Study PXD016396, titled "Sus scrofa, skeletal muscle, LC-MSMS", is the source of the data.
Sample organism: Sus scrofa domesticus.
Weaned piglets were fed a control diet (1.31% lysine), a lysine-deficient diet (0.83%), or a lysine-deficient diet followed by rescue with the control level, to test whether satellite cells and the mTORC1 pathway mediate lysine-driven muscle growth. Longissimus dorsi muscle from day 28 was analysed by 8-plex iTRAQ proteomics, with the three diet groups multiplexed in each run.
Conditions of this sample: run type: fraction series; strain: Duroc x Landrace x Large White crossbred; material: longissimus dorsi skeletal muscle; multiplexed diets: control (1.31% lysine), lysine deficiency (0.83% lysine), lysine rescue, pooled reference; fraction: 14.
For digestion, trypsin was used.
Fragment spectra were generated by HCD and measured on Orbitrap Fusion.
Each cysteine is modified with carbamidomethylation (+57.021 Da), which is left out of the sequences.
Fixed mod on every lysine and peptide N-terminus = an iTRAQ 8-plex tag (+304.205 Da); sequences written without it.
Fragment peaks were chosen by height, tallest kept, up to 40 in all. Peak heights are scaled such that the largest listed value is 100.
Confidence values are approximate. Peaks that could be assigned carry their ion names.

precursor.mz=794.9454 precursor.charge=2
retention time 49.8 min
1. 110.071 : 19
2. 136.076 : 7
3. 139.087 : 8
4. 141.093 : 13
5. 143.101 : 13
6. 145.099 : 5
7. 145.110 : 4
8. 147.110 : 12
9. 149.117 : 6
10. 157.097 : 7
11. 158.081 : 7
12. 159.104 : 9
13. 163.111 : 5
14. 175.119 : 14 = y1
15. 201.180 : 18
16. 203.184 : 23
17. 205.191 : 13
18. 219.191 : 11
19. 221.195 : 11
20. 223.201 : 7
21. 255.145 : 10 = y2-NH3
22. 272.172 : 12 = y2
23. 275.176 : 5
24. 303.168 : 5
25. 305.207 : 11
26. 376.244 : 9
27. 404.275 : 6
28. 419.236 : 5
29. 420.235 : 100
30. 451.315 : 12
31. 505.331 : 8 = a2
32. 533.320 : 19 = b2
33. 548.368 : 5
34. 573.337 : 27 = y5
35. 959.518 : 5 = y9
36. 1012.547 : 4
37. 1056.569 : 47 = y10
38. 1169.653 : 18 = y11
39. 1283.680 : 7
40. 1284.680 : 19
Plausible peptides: {"DIPGLTDTTVPR": "almost certain"}
Modifications: only the fixed ones; Monoisotopic mass: 1587.8775 Da; Precursor error: -0.8 ppm; Matched intensity: 29%; Order not fixed by the main ion series: G4-D7, T8-V10